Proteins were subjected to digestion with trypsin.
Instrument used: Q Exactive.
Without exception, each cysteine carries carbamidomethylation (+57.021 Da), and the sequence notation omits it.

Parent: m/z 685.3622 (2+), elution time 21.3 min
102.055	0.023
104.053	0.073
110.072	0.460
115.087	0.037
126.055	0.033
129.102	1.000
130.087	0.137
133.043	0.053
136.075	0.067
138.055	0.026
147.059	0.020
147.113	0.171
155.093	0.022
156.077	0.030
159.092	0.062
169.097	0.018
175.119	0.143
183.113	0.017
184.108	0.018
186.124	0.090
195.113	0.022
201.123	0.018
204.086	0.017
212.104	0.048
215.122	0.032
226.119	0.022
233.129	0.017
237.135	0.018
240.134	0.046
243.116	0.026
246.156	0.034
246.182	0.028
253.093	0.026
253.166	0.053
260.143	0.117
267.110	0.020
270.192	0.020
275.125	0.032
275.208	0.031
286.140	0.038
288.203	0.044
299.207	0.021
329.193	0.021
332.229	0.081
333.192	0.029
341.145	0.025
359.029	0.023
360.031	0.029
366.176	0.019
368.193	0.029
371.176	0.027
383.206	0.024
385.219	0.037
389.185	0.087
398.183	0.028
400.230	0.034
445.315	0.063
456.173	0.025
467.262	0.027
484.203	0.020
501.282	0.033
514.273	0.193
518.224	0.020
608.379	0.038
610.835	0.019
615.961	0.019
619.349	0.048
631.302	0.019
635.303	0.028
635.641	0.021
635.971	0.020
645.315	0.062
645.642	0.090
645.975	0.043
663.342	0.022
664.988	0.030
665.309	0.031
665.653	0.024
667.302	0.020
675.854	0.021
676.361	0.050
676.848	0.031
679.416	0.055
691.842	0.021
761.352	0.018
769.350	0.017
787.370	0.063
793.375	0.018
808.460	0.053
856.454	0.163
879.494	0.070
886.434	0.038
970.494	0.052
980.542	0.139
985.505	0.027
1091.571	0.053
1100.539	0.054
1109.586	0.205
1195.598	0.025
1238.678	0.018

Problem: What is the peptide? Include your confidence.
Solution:
1. LRDVVGTDNPQR [confident]

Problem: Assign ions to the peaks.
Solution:
514.273 → y4
856.454 → b8
175.119 → y1
787.370 → y7
1100.539 → y10
253.166 → b2-NH3
970.494 → b9
676.361 → precursor-H2O²⁺
886.434 → y8
385.219 → b3
400.230 → y3
676.848 → precursor-NH3²⁺
368.193 → b3-NH3
467.262 → b4-NH3
985.505 → y9
1195.598 → b11
383.206 → y3-NH3
270.192 → b2
Looks chimeric with: MKETAEAYLGKK/2 at m/z 684.86, with y1 147.113, b2 260.143, y2 275.208, y3 332.229, b3 389.185, y4 445.315, y5 608.379, y6 679.416, b7 761.352, y7 808.460, y8 879.494, y9 980.542, y10 1109.586